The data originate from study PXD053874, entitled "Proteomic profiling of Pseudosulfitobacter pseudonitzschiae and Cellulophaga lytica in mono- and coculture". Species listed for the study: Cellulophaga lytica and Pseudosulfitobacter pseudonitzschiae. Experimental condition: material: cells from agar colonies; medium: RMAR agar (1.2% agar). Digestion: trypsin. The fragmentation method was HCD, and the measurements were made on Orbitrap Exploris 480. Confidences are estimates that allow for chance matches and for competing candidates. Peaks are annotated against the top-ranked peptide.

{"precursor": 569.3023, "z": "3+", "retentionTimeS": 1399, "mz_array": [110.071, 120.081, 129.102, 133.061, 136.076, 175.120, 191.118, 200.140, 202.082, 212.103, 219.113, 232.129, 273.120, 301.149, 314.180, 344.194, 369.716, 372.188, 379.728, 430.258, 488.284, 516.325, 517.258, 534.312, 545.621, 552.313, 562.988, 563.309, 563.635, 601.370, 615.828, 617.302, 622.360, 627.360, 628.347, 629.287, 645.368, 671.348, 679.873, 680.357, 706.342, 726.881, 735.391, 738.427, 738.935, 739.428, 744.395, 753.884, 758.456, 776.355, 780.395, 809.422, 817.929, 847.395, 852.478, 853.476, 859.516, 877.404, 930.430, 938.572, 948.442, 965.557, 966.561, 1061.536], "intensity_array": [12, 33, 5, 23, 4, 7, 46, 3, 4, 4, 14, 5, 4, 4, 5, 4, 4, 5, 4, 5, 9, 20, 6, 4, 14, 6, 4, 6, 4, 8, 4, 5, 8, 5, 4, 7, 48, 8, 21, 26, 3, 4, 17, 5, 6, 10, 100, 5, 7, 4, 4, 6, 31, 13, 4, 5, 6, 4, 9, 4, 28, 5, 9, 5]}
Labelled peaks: 516.325 = y4, 645.368 = y5 +E, 758.456 = y6 +I, 379.728 = y6(2+), 430.258 = y7(2+) +T, 622.360 = y10(2+) +RLD, 679.873 = y11(2+) +D, 744.395 = y12(2+) +E, 817.929 = y13(2+) +F, 545.621 = y13(3+), 219.113 = b2 +AF, 847.395 = b7, 948.442 = b8 +T, 1061.536 = b9 +I, 780.395 = b13(2+), 129.102 = y1-18, 627.360 = y5-18, 628.347 = y5-17, 314.180 = y5-18(2+), 735.391 = y12-18(2+), 809.422 = y13-17(2+), 930.430 = b8-18, 191.118 = a2, 120.081 = immonium F
ID: AFEDRLDTIENVRK
Confidence: firm
Mods: none
Formula: C73H120N22O25
Monoisotopic mass: 1704.8795 Da
Error: +3.3 ppm
Bonds covered: 9 of 13
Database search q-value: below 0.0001
Species: Cellulophaga lytica
Neutral mass: 1704.885 Da
Order not shown by the fragments: R5-D7, N11-R13
Looks chimeric with: NLVRPSQGIHLVVDR [z=3] - 175.120 = y1, 488.284 = y4, 601.370 = y5, 738.427 = y6, 965.557 = b9